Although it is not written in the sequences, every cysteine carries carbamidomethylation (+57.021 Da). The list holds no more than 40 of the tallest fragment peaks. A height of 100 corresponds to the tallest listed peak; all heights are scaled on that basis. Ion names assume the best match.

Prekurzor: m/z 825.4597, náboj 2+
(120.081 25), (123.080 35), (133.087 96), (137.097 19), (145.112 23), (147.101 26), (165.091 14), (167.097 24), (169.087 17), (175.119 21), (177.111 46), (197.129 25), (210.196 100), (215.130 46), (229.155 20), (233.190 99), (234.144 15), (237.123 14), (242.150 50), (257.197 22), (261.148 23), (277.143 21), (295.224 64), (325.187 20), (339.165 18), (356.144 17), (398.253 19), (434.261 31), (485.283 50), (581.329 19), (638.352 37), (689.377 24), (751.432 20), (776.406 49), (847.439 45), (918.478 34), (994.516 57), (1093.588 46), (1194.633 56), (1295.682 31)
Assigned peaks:
234.144  y2
434.261  y4
581.329  y5
638.352  y6
751.432  y7
994.516  y9
1093.588  y10
1194.633  y11
1295.682  y12
242.150  b3
120.081  imm F
Sequence: AGLLTTVENLGFSLSK
Match probability: 99%
Molecular formula: C74H124N18O24 | Calculated mass: 1648.9036 Da | Mass error: +0.8 ppm | Explained intensity: 27% | Backbone bonds with an ion: 10 of 15 | Protein: Uncharacterized protein (LOC112290072, A0A2K1L8U0) | Position in protein: 127-142 | Neutral mass: 1648.905 Da | Residues the ladder does not order: A1-L3, E8-N9, S13-L14, S15-K16

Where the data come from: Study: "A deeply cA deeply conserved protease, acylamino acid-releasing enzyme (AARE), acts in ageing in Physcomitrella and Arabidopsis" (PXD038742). The sample: organism: Physcomitrella patens. The protease here was trypsin. The peptides were measured on Q Exactive.